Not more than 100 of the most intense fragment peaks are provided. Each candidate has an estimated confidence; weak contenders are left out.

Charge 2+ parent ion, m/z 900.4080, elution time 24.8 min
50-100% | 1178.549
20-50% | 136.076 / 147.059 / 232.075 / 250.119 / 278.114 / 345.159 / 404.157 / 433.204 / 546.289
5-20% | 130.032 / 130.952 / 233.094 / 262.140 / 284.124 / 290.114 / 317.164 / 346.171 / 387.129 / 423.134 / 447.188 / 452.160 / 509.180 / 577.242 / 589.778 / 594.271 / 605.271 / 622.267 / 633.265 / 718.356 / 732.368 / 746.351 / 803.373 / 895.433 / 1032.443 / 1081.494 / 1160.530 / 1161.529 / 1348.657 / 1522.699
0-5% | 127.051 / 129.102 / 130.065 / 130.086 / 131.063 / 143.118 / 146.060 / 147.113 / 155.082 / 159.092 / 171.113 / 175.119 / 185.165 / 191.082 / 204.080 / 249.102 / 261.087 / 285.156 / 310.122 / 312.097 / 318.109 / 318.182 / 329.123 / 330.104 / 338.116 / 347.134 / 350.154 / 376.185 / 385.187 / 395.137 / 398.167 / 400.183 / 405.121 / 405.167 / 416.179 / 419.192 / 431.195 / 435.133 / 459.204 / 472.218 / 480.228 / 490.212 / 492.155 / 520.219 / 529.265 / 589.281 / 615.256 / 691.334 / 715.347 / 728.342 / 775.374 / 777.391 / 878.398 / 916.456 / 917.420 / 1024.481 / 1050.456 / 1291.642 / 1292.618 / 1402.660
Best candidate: NYC(pam)GLPGEYWLGNDK
Probability: 99%
Elemental formula: C81H114N20O25S; Mass error: +1.7 ppm; Share of listed intensity explained: 69%; Source protein: Fibrinogen beta chain (FGB, P02675); Location: 314-328; Species: Homo sapiens; Neutral mass: 1798.801 Da; Residues the ladder does not order: N1-Y2
Peak identities: [(129.102, "y1-H2O"), (130.086, "y1-NH3"), (136.076, "imm Y"), (143.118, "internal GL-CO"), (147.113, "y1"), (155.082, "internal PG"), (159.092, "imm W"), (171.113, "internal GL"), (204.080, "internal C(pam)G-CO"), (232.075, "internal C(pam)G"), (250.119, "a2"), (261.087, "b2-NH3"), (262.140, "y2"), (278.114, "b2"), (284.124, "internal PGE"), (285.156, "internal LGN"), (310.122, "internal YC(pam)-CO"), (338.116, "internal YC(pam)"), (345.159, "internal C(pam)GL"), (376.185, "y3"), (395.137, "internal YC(pam)G"), (400.183, "internal LGND"), (416.179, "y4-NH3"), (433.204, "y4"), (435.133, "b3-NH3"), (447.188, "internal PGEY"), (452.160, "b3"), (492.155, "b4-NH3"), (509.180, "b4"), (529.265, "y5-NH3"), (546.289, "y5"), (589.778, "y10 2+"), (594.271, "a5"), (622.267, "b5"), (633.265, "internal PGEYW"), (715.347, "y6-NH3"), (732.368, "y6"), (746.351, "internal PGEYWL"), (878.398, "y7-NH3"), (895.433, "y7"), (1024.481, "y8"), (1081.494, "y9"), (1160.530, "y10-H2O"), (1161.529, "y10-NH3"), (1178.549, "y10"), (1291.642, "y11"), (1348.657, "y12"), (1522.699, "y13")]

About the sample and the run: The sample derives from Homo sapiens. Experimental condition: material: cerebral thrombus; clinical group: acute ischemic stroke with large vessel occlusion; treatment: mechanical thrombectomy; extract: gel portion 130-40 kDa, in-gel tryptic digest. Enzyme: trypsin. The instrument in this experiment was Q Exactive; ions were fragmented by HCD.